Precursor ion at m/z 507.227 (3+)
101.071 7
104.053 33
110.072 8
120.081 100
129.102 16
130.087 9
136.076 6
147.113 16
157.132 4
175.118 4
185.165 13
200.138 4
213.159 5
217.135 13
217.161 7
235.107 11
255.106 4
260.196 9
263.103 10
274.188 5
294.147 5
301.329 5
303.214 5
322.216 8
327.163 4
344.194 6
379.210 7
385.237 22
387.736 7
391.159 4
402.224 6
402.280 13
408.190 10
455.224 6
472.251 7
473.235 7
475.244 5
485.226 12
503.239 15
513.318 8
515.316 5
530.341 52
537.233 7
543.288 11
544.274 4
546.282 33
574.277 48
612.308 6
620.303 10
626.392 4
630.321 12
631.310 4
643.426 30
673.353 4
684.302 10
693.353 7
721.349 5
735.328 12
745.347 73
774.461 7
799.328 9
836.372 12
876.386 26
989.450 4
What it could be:
#1 RMAGSAFDFENM(+15.99)K 99%
PTMs: oxidation on M12; Molecular formula: C64H98N18O21S2; Monoisotopic mass: 1518.6595 Da; Intensity explained: 47%; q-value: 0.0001; From protein: Rab GDP dissociation inhibitor alpha (Gdi1, P50396); Organism: Mus musculus; Precursor neutral mass: 1518.659 Da; Residues the ladder does not order: R1-S5
Peak labels: 104.053: immonium M, 120.081: immonium F, 129.102: y1-H2O, 130.087: y1-NH3, 147.113: y1, 294.147: y2, 344.194: y3-CH4SO, 391.159: int. FEN, 408.190: y3, 473.235: y4-CH4SO, 475.244: a5, 485.226: b5-H2O, 503.239: b5, 537.233: y4, 546.282: a6, 574.277: b6, 620.303: y5-CH4SO, 684.302: y5, 693.353: a7, 721.349: b7, 735.328: y6-CH4SO, 799.328: y6, 836.372: b8

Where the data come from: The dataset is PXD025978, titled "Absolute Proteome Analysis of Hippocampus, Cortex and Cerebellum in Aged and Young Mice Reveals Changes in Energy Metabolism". Derived from Mus musculus. Sample details: strain: C57BL/10J; extract: SDS lysate, MED FASP LysC and trypsin digest. Protease used: trypsin. Instrument = Q Exactive HF; fragmentation = HCD.